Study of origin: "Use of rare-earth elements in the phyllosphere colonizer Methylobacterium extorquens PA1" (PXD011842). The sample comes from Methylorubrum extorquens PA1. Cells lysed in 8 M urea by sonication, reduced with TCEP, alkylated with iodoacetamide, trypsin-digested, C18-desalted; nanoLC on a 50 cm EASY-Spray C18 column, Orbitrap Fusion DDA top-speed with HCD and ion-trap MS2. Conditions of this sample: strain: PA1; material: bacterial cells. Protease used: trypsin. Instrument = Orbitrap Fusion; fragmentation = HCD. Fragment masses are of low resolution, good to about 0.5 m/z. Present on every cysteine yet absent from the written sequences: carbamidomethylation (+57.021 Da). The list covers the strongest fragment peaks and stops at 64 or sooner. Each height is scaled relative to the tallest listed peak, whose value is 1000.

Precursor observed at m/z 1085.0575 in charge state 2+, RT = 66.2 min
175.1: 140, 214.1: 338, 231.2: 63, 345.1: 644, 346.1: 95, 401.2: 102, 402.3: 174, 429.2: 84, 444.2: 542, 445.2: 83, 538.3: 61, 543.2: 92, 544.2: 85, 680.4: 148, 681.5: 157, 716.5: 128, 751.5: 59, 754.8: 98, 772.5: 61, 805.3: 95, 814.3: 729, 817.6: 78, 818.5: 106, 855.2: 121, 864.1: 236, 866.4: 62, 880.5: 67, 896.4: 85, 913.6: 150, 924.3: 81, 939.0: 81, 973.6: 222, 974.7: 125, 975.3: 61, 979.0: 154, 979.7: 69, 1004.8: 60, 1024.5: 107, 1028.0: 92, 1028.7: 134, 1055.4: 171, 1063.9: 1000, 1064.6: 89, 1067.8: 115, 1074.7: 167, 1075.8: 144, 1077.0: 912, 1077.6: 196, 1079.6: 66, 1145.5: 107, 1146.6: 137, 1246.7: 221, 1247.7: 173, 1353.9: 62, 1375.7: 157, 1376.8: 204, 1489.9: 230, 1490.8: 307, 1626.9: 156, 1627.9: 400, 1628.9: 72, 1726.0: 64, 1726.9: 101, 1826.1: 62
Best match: [+43.0058]-AVMVVHNETATGVTSNIGAVR (85%)
Modifications: carbamylation on the N-terminus
Precursor mass error: -0.2 ppm
Bond coverage: 14 of 20
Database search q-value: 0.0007
Precursor neutral mass: 2168.100 Da
Fragment annotation:
175.1 → y1
214.1 → b2
345.1 → b3 or y3
402.3 → y4
444.2 → b4
445.2 → b4 isotope
538.3 → y11++
543.2 → b5
680.4 → b6
716.5 → y7
814.3 → y16++
817.6 → y8
973.6 → y10
974.7 → y10 isotope
1024.5 → b9
1028.0 → y20++
1074.7 → y11
1075.8 → y11 isotope
1077.0 → prec-NH3++
1077.6 → b10-H2O
1145.5 → y12
1246.7 → y13
1247.7 → y13 isotope
1375.7 → y14
1489.9 → y15
1626.9 → y16
1726.0 → y17